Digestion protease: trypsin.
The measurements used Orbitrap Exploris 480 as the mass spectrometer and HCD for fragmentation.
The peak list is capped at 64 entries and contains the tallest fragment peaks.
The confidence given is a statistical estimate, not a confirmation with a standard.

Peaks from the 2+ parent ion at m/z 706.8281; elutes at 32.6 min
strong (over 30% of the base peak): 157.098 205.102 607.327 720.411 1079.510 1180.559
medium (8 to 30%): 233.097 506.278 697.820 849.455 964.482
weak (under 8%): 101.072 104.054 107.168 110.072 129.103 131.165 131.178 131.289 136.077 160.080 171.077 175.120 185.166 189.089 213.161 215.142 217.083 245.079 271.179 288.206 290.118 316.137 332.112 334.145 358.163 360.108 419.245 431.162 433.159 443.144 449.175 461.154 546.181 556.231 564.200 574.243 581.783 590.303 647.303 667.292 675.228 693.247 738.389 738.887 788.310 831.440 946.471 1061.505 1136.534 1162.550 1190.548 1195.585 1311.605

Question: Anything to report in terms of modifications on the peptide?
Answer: None.

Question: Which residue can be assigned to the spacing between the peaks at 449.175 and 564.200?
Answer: The interval measures 115.025 and matches aspartate (D), residue mass 115.027.

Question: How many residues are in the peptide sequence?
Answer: It has 12 residues.

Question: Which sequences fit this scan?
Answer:
1. TMTDDEITSMLR [confident]

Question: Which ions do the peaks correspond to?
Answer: 1180.559 = y10, 205.102 = a2, 607.327 = y5, 1079.510 = y9, 720.411 = y6, 233.097 = b2, 964.482 = y8, 849.455 = y7, 506.278 = y4, 697.820 = precursor-18^2+, 175.120 = y1, 461.154 = internal-TDDE, 1162.550 = y10-18, 332.112 = internal-TDD, 334.145 = b3, 104.054 = imm. M, 217.083 = internal-TD, 647.303 = y11-18^2+, 245.079 = internal-DE, 831.440 = y7-18, 419.245 = y3, 288.206 = y2, 675.228 = b6-18, 693.247 = b6, 189.089 = internal-TS, 581.783 = y10-18^2+, 946.471 = y8-18, 1061.505 = y9-18, 449.175 = b4, 171.077 = internal-TS-18, 1311.605 = y11, 316.137 = b3-18, 564.200 = b5, 358.163 = internal-DEI, 590.303 = y5-17, 215.142 = internal-IT, 360.108 = internal-DDE, 431.162 = b4-18, 271.179 = y2-17